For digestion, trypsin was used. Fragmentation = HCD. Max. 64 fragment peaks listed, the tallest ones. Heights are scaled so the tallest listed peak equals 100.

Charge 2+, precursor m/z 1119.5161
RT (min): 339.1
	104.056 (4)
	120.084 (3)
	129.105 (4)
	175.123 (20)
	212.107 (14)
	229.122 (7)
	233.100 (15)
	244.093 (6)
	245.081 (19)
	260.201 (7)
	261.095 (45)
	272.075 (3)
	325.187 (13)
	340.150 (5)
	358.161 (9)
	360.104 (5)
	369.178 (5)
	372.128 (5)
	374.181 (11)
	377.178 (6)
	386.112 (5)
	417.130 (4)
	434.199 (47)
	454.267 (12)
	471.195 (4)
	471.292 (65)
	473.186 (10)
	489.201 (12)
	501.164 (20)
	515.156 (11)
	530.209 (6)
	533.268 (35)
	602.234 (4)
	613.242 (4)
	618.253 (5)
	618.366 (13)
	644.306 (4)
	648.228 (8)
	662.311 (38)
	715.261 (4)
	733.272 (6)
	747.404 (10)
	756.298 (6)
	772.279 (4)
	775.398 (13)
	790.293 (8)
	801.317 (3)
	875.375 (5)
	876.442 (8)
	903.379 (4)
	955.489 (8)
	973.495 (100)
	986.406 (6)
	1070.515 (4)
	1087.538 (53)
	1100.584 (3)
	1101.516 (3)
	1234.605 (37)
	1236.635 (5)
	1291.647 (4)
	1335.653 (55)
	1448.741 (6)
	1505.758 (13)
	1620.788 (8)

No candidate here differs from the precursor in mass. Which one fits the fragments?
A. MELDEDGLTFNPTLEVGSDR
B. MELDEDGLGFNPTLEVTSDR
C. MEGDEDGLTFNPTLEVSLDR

Answer: A

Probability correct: 0.99
Ion assignments: 973.50 y9, 1335.65 y12, 1087.54 y10, 434.20 y4, 662.31 y6, 1234.61 y11, 533.27 y5, 1505.76 y14, 775.40 y7, 489.20 b4, 473.19 int LDED, 358.16 int ELD, 955.49 y9-H2O, 790.29 b7, 876.44 y8, 1620.79 y15, 733.27 b6, 377.18 y3, 986.41 b9-H2O, 1448.74 y13, 360.10 int DED, 340.15 int ELD-H2O, 903.38 b8, 772.28 b7-H2O, 1070.52 y10-NH3, 644.31 y6-H2O, 715.26 b6-H2O, 471.20 b4-H2O